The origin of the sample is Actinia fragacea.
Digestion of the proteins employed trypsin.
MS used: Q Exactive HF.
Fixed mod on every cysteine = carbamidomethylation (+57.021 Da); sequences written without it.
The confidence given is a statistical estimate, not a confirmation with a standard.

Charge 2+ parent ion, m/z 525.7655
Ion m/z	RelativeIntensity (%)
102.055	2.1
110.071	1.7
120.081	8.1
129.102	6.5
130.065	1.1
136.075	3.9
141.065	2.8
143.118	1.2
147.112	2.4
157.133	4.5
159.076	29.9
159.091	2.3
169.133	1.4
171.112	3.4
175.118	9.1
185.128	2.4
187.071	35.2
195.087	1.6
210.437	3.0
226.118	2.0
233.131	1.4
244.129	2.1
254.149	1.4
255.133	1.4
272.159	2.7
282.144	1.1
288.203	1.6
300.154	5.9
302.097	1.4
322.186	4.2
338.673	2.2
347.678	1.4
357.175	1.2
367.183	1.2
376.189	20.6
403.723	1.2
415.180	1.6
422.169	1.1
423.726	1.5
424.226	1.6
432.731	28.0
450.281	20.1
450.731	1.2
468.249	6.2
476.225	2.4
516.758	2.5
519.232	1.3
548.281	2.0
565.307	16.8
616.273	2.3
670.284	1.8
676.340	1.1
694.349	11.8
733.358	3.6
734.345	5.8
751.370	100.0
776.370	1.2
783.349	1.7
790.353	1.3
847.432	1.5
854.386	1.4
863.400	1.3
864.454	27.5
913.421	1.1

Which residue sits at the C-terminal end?
Arginine (R).

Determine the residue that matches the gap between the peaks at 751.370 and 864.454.
It works out to 113.084, which fits leucine or isoleucine (L/I) (residue mass 113.084).

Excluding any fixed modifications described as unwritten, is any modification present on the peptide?
The answer is no.

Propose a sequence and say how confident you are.
1) DALGEDKFR (99%)

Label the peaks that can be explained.
ion	m/z
immonium E	102.055
immonium F	120.081
int. LG-CO	143.118
int. AL-CO	157.133
a2	159.076
int. LG	171.112
y1	175.118
int. AL	185.128
b2	187.071
int. DK	244.129
a3	272.159
b3-H2O	282.144
b3	300.154
int. GED	302.097
y2	322.186
y5-H2O^2	338.673
y5^2	347.678
b4	357.175
y6-H2O^2	367.183
y6^2	376.189
int. LGED	415.180
y7-H2O^2	423.726
y7-H2O^2 13C	424.226
y7^2	432.731
y3	450.281
y8^2	468.249
prec-H2O^2	516.758
y4-NH3	548.281
y4	565.307
y5-H2O	676.340
y5	694.349
y6-H2O	733.358
y6-NH3	734.345
y6	751.370
y7-NH3	847.432
y7	864.454

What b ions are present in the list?
b2, b3 and b4.